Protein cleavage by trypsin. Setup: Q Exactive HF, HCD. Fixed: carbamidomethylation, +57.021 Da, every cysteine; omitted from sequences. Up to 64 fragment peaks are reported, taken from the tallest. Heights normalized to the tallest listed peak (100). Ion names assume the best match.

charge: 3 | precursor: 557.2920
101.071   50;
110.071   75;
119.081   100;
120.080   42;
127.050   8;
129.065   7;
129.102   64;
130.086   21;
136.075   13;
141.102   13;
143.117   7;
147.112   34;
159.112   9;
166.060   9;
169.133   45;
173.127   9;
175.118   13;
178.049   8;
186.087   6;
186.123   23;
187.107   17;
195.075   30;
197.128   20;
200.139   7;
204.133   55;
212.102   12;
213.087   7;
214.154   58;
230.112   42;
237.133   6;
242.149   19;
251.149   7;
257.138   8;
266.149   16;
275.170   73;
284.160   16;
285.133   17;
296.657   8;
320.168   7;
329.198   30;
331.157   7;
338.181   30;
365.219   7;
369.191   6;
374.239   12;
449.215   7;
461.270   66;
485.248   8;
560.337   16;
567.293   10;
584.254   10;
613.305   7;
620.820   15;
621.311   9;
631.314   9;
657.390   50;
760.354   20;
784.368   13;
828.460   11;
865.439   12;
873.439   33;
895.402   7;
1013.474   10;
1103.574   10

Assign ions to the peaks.
m/z 110.071: Imm-H
m/z 275.170: y3
m/z 461.270: y5
m/z 129.102: y1-H2O
m/z 204.133: y2
m/z 657.390: y7
m/z 101.071: Imm-Q
m/z 169.133: internal PV-CO
m/z 230.112: b2
m/z 120.080: Imm-F
m/z 147.112: y1
m/z 338.181: internal TVH
m/z 329.198: y7++
m/z 186.123: y2-H2O
m/z 130.086: y1-NH3
m/z 197.128: internal PV
m/z 187.107: y2-NH3
m/z 285.133: internal HF
m/z 284.160: internal PVS
m/z 560.337: y6
m/z 266.149: internal PVS-H2O
m/z 620.820: y12++
m/z 374.239: y4
m/z 212.102: b2-H2O
m/z 828.460: y9
m/z 1013.474: b9
m/z 1103.574: y11
m/z 257.138: internal HF-CO
m/z 485.248: internal TVHF
m/z 129.065: internal AG
m/z 331.157: b3
m/z 213.087: b2-NH3
m/z 320.168: internal TVH-H2O
m/z 186.087: internal QG
m/z 237.133: internal VH

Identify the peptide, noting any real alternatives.
TQTVHFQGNPVSVAGK
Estimated probability: 99%

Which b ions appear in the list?
b2, b3 and b9.